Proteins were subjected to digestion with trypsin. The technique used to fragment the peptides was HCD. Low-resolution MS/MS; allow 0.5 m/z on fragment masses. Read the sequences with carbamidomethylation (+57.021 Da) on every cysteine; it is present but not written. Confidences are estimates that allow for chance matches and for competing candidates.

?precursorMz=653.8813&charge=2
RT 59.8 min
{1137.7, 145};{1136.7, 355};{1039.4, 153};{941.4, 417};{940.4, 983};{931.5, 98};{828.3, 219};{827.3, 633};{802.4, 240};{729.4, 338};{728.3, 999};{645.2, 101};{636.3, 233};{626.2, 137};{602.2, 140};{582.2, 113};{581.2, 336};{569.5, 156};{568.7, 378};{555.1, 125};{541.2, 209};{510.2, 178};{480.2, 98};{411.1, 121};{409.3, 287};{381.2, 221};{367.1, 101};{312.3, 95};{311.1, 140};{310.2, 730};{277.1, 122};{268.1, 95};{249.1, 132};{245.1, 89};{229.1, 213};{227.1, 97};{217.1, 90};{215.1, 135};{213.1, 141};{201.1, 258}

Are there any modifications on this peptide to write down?
None to report.

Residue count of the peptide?
12 residues in total.

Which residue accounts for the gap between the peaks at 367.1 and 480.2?
gap=113.1; residue=leucine or isoleucine (L/I); residue mass=113.1

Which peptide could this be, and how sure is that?
AVPVLVFAFTSR
Assignment confidence: very strong
Other contenders: none in contention

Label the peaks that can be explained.
m/z 510.2: y4
m/z 581.2: y5
m/z 728.3: y6
m/z 827.3: y7
m/z 940.4: y8
m/z 1039.4: y9
m/z 1136.7: y10
m/z 568.7: y10^2
m/z 268.1: b3
m/z 367.1: b4
m/z 480.2: b5
m/z 245.1: y2-NH3
m/z 582.2: y5 iso1
m/z 729.4: y6 iso1
m/z 828.3: y7 iso1
m/z 941.4: y8 iso1
m/z 1137.7: y10 iso1

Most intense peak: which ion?
It is y6 at m/z 728.3: the last 6 residues (FAFTSR), charge 1+.

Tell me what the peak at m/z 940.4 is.
The ion observed at m/z 940.4 is y8. It represents the last 8 residues (LVFAFTSR), charge 1+.

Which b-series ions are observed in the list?
b3, b4 and b5.

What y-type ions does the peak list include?
y4, y5, y6, y7, y8, y9 and y10.